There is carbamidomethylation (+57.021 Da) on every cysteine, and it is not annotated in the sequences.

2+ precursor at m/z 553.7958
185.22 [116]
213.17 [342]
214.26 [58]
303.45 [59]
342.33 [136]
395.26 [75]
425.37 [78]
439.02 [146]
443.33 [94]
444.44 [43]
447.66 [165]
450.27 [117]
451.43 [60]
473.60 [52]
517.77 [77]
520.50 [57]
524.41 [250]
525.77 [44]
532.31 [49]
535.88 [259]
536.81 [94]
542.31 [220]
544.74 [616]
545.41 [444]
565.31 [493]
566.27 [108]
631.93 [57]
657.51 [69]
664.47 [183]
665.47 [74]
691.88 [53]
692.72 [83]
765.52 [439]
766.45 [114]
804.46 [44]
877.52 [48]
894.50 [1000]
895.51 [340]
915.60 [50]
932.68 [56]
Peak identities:
mz,ion
303.45,y2
450.27,y3
565.31,y4
664.47,y5
765.52,y6
894.50,y7
447.66,y7²⁺
213.17,b2
342.33,b3
443.33,b4
542.31,b5
657.51,b6
804.46,b7
932.68,b8
877.52,y7-NH3
439.02,y7-H2O²⁺
425.37,b4-H2O
524.41,b5-H2O
915.60,b8-NH3
185.22,a2
544.74,precursor-H2O²⁺
566.27,y4 M+1
665.47,y5 M+1
766.45,y6 M+1
895.51,y7 M+1
Shortlist:
1. IVETVDFQR: 99%
Chemical formula: C49H79N13O16
Precursor mass error: +0.2 ppm
Matched intensity: 78%
Backbone bonds with an ion: 7 of 8
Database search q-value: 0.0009
Protein match: Peptidase family m1 domain containing protein (ACA1_217330, L8GQB4)
Protein positions: 429-437
Protein's organism: Acanthamoeba castellanii
Measured neutral mass: 1105.577 Da
Order not shown by the fragments: I1-V2

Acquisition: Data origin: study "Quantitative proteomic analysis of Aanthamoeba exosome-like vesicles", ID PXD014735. The origin of the sample is Acanthamoeba castellanii. The study characterises extracellular vesicles released by the free-living amoeba Acanthamoeba castellanii and tests their effects on host cells. Vesicles purified from culture supernatant were profiled by label-free LC-MS/MS proteomics in a single run. Proteolysis: trypsin. Mass spectrometer: LTQ Orbitrap. Fragmentation method: CID. Fragment m/z values are accurate only to about 0.5.